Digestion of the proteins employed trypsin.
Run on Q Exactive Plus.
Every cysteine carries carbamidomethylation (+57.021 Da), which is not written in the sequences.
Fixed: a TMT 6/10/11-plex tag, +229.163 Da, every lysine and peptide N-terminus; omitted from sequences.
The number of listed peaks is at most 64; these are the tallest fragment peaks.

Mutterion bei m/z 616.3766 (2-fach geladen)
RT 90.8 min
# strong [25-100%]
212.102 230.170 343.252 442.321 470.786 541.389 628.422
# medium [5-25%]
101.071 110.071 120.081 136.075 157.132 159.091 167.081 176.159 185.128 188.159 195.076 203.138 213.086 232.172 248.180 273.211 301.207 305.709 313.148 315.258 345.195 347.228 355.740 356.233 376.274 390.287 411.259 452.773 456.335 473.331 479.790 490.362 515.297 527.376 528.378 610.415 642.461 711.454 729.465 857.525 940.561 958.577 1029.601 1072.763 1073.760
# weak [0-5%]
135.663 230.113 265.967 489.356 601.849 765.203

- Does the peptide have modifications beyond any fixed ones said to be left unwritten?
  No, nothing to report.

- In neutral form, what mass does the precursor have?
  Computed: 1230.739 Da. Method: (m/z − 1.00728) × 2.

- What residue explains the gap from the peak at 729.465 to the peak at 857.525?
  The residue matching the gap of 128.060 is glutamine (Q), residue mass 128.059.

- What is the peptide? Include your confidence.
  - LVVSTQTALA (prob. 0.99)

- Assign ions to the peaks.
  230.170 tag ion | 541.389 b3 | 442.321 b2 | 628.422 b4 | 343.252 b1 | 610.415 b4-H2O | 315.258 a1 | 729.465 b5 | 711.454 b5-H2O | 101.071 Imm-Q | 857.525 b6 | 203.138 y2 | 185.128 y2-H2O | 958.577 b7 | 1029.601 b8 | 940.561 b7-H2O

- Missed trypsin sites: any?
  Zero.

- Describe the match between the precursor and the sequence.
  theoretical_mz=616.3766; error=0.0 ppm.

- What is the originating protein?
  Albumin (ALB, P02769), residues 598 to 607.

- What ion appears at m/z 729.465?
  The peak at m/z 729.465 comes from b5, that is, the first 5 residues (LVVST), charge 1+.